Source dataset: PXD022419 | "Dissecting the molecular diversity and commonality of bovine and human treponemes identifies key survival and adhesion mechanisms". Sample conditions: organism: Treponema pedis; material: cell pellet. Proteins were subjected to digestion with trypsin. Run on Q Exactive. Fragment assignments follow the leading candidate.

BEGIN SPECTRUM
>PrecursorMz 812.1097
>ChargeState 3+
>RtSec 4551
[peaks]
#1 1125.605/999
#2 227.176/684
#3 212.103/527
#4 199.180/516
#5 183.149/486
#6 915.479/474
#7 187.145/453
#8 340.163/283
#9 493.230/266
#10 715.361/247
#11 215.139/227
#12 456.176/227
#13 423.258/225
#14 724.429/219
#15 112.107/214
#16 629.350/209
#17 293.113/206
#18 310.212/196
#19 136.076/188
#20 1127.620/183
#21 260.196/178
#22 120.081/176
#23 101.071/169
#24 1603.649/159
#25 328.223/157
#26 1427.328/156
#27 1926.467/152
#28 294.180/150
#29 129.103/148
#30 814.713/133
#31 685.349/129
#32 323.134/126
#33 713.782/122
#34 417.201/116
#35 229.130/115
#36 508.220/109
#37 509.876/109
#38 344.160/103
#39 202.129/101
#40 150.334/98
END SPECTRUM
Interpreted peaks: y9 at 1125.605 | b2 at 227.176 | PN internal at 212.103 | a2 at 199.180 | y7 at 915.479 | LT-CO internal at 187.145 | TVYE internal at 493.230 | y5 at 715.361 | LT internal at 215.139 | YEY internal at 456.176 | y3 at 423.258 | b7-H2O at 724.429 | YE internal at 293.113 | b3-H2O at 310.212 | imm. Y at 136.076 | y2 at 260.196 | imm. Q at 101.071 | b3 at 328.223 | y1-H2O at 129.103
ID: LLTLSDVIDPNQPITVYEYIK, strong, 90%
PTMs: none | Formula: C113H180N24O35 | Monoisotopic mass: 2433.3043 Da | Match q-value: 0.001 | Protein match: Basic membrane protein (TPE_2259, S6A1J5) | Position in protein: 294-314